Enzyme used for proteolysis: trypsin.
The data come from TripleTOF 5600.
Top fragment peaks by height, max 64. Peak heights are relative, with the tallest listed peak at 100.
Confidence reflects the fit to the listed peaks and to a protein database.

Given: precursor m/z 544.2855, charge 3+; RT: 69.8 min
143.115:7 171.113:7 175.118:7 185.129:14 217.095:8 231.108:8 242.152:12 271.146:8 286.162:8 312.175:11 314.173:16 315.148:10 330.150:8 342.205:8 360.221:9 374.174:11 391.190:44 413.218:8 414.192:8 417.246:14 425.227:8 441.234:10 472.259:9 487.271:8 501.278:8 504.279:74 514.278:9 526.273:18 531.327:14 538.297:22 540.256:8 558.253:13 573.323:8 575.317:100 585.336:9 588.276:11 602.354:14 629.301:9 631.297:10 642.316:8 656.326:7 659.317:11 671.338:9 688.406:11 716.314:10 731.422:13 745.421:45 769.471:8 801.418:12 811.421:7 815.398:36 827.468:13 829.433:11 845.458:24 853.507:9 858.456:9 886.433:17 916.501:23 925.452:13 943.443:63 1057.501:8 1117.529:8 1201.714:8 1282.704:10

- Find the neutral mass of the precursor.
  Neutral mass: 1629.835 Da; formula: (m/z − 1.00728) × 3.

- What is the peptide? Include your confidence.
  INSAKDDAAGLAISER
ID confidence: confident, 99%

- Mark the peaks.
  {"175.12": "y1 +R", "391.19": "y3 +SE", "504.28": "y4 +I", "575.32": "y5 +A", "688.41": "y6 +L", "745.42": "y7 +G", "1117.53": "y11", "815.40": "b8", "886.43": "b9 +A", "943.44": "b10 +G", "374.17": "y3-17", "925.45": "b10-18", "171.11": "internal-GL", "185.13": "internal-LA", "242.15": "internal-AGL"}

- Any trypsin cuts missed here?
  Total missed: 1 (after K5).

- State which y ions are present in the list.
  y1, y3, y4, y5, y6, y7 and y11.

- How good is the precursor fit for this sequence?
  Computed m/z 544.2847, giving +1.5 ppm error.